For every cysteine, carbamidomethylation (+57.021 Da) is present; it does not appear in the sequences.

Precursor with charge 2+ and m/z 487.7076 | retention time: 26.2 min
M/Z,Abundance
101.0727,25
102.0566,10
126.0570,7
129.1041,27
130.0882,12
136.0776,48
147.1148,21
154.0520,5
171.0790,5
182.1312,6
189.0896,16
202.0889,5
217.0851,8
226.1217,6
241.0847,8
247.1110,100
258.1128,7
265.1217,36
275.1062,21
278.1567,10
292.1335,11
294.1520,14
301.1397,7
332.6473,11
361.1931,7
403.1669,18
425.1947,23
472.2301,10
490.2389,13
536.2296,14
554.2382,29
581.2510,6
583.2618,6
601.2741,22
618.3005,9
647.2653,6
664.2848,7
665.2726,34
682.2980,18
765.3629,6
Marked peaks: y1 +K (147.1148), y2 +M(ox) (294.1520), y3 +M (425.1947), y4 +E (554.2382), y5 +Q (682.2980), y1-H2O (129.1041), y1-NH3 (130.0882), y3-CH4SO (361.1931), y4-CH4SO (490.2389), y4-H2O (536.2296), y5-CH4SO (618.3005), y5-H2O (664.2848), y5-NH3 (665.2726), y5-H2O++ (332.6473), b2-H2O (275.1062), b3-H2O (403.1669), a1 (102.0566), a2 (265.1217), QE internal (258.1128), YQ internal (292.1335), imm(Q) (101.0727), imm(Y) (136.0776)
ID: EYQEMM(ox)K
Certainty: leaning, 70%
Also possible: EYQEM(ox)MK, doubtful, 30%
The site of the modification is ambiguous.
Protein: Extracellular electron transfer flavoprotein PplA (pplA, A0AAW9K6Z1) | Organism: Carnobacterium maltaromaticum

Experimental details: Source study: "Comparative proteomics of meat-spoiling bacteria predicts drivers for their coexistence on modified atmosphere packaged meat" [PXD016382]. The sample: material: bacterial cells; medium: meat simulation medium; time: exponential growth phase. Cleaved with trypsin. Instrument used: Q Exactive HF-X. Fragmentation used: HCD.